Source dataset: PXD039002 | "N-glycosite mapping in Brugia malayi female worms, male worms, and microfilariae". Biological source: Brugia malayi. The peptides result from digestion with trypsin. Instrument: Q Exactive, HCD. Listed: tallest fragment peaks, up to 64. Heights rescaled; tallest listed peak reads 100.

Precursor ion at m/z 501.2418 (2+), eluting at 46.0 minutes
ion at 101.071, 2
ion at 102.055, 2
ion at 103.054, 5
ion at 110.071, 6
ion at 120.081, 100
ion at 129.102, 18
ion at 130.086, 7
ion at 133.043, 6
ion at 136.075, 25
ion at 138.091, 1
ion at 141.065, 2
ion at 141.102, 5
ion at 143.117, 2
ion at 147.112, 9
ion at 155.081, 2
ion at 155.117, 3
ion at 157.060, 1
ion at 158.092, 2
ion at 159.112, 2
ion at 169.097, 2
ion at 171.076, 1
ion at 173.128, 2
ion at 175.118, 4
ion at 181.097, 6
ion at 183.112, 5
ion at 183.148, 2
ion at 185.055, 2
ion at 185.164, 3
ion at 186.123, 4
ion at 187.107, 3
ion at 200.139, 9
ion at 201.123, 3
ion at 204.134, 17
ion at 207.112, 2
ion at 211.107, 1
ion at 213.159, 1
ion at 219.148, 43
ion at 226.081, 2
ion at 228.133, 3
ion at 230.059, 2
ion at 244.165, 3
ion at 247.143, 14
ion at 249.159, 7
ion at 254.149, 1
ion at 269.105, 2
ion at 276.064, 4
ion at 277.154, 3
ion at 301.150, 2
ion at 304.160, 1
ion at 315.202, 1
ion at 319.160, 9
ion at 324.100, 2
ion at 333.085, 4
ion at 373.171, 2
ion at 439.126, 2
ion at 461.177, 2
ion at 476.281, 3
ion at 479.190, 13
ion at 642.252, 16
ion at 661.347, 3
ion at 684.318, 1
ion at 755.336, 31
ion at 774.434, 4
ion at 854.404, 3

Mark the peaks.
120.081 (immonium F) | 219.148 (a2) | 755.336 (y6) | 136.075 (immonium Y) | 129.102 (y1-H2O) | 204.134 (y2) | 642.252 (y5) | 247.143 (b2) | 479.190 (y4) | 319.160 (y3) | 147.112 (y1) | 130.086 (y1-NH3) | 249.159 (internal IY-CO) | 133.043 (immonium C(cam)) | 186.123 (y2-H2O) | 333.085 (internal C[Carbamidomethyl]DG) | 276.064 (internal C[Carbamidomethyl]D) | 185.164 (internal VI-CO) | 187.107 (y2-NH3) | 854.404 (y7) | 277.154 (internal IY) | 324.100 (internal YC[Carbamidomethyl]) | 439.126 (internal YC[Carbamidomethyl]D) | 461.177 (y4-H2O) | 301.150 (y3-H2O) | 213.159 (internal VI)

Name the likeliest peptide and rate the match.
FVIYC[Carbamidomethyl]DGK
Chance of being right: 99%